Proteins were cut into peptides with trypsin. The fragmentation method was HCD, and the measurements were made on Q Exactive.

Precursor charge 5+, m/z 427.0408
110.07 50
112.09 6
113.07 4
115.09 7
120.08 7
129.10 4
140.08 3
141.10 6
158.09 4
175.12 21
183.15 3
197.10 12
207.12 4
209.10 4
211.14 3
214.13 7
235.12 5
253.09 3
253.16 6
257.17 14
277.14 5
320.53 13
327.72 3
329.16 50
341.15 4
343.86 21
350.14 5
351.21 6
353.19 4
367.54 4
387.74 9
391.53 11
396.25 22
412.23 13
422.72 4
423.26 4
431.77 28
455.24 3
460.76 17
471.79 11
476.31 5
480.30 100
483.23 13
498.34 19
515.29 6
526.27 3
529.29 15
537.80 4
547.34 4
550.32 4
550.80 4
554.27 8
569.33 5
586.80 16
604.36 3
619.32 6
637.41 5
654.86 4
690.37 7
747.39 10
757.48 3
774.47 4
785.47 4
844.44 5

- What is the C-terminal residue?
  R, arginine.

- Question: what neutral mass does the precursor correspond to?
  Take the m/z, subtract 1.00728, multiply what remains by 5, and you get 2130.168 Da.

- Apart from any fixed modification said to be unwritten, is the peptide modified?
  No, there is none to report.

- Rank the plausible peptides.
  GRDPGALRPHDPAHRPLLR (prob. 99%)

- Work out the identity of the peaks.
  110.07: immonium H, 112.09: immonium R-NH3, 158.09: y1-NH3, 175.12: y1, 183.15: int PL-CO, 197.10: b2-NH3, 207.12: int PH-CO, 209.10: int AH, 211.14: int PL, 214.13: b2, 235.12: int PH, 253.09: int HD, 320.53: y8^3+, 327.72: y5^2+, 329.16: b3, 350.14: int PHD, 353.19: b10^3+, 387.74: y6-NH3^2+, 391.53: b11^3+, 396.25: y6^2+, 412.23: b8^2+, 423.26: y7-NH3^2+, 431.77: y7^2+, 455.24: a5, 460.76: b9^2+, 471.79: y8-NH3^2+, 480.30: y8^2+, 483.23: b5, 498.34: y4, 526.27: a6, 529.29: b10^2+, 550.32: y14^3+, 554.27: b6, 569.33: y15^3+, 586.80: b11^2+, 637.41: y5-NH3, 654.86: y11^2+, 774.47: y6-NH3

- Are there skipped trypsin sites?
  1 found, after R2.